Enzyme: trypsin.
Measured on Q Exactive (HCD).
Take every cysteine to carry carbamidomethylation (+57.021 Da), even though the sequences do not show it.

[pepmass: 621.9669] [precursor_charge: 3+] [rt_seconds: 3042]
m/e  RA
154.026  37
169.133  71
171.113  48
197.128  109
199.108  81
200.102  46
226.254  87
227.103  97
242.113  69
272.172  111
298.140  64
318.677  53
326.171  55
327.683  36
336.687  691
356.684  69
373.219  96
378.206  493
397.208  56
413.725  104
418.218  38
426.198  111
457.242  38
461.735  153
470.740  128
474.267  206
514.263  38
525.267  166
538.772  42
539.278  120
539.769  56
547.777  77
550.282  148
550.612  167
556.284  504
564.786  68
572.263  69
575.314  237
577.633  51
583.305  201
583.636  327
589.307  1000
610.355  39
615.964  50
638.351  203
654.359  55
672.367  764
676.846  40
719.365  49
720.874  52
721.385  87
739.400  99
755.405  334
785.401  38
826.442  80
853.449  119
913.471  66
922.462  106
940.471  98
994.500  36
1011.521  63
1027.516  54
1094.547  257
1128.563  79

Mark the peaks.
{"y2+ +PR": 272.172, "y3+ +T": 373.219, "y4+ +T": 474.267, "y5+ +T": 575.314, "y6+ +P": 672.367, "y6++": 336.687, "b2+ +VP": 197.128, "b3+ +E": 326.171, "b4+ +A": 397.208, "b5+ +Q": 525.267, "b6+ +I": 638.351, "b7+ +T": 739.400, "b8+ +N": 853.449, "b9+ +S": 940.471, "y4-NH3+": 457.242, "y6-H2O+": 654.359, "y6-H2O++": 327.683, "y7-H3PO4+": 755.405, "y7-H3PO4++": 378.206, "y8-H3PO4+": 826.442, "y8-H3PO4++": 413.725, "y9-H3PO4+": 913.471, "y10-H3PO4+": 1027.516, "y10-H3PO4++": 514.263, "y11-H3PO4+": 1128.563, "y11-H3PO4++": 564.786, "y14-H3PO4++": 720.874, "y15-H3PO4++": 785.401, "b7-H2O+": 721.385, "b9-H2O+": 922.462, "b11-H3PO4+": 1094.547, "a2+": 169.133, "a6+": 610.355, "p-H3PO4+++": 589.307, "p-H2O+++": 615.964, "int(PT-CO)": 171.113, "int(PT)": 199.108, "int(AQ)": 200.102, "int(PE)": 227.103, "int(PEA)": 298.140, "int(PEAQ)": 426.198, "int(PEAQI)": 539.278}

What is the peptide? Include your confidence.
VPEAQITNSAT[Phospho]PTTTPR (prob. 99%)

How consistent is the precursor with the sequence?
The error is +0.7 ppm, given a calculated m/z of 621.9665.

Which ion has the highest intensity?
m/z 589.307 is due to p-H3PO4+++, that is, the whole peptide after loss of phosphoric acid.

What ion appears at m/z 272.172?
The ion y2+ gives the peak at m/z 272.172; it corresponds to the last 2 residues (PR), charge 1+.